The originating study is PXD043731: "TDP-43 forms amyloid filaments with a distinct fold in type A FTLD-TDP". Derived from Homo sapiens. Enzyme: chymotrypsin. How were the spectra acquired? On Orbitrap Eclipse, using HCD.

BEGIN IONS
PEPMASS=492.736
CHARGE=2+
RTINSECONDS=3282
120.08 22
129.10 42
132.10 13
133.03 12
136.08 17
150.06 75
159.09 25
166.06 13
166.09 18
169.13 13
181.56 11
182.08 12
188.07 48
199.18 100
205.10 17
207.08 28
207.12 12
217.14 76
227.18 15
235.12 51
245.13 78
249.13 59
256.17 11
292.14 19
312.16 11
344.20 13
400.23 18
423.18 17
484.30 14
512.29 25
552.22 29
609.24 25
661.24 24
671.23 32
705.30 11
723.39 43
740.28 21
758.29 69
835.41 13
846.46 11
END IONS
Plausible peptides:
- LLPHGMEGM - near certain
Mods: none
Formula: C42H69N11O12S2
Calculated mass: 983.4569 Da
Cleavages seen: 4 of 8
Observed mass: 983.457 Da
Peptide ends: one end was not made by the enzyme
Labelled peaks: y1 150.06 | a2 199.18 | y2 207.08 | b2 227.18 | int(PHG) 292.14 | int(PHGM) 423.18 | int(PHGME) 552.22 | int(PHGMEG) 609.24 | y6 661.24 | y7-H2O 740.28 | y7 758.29 | b8 835.41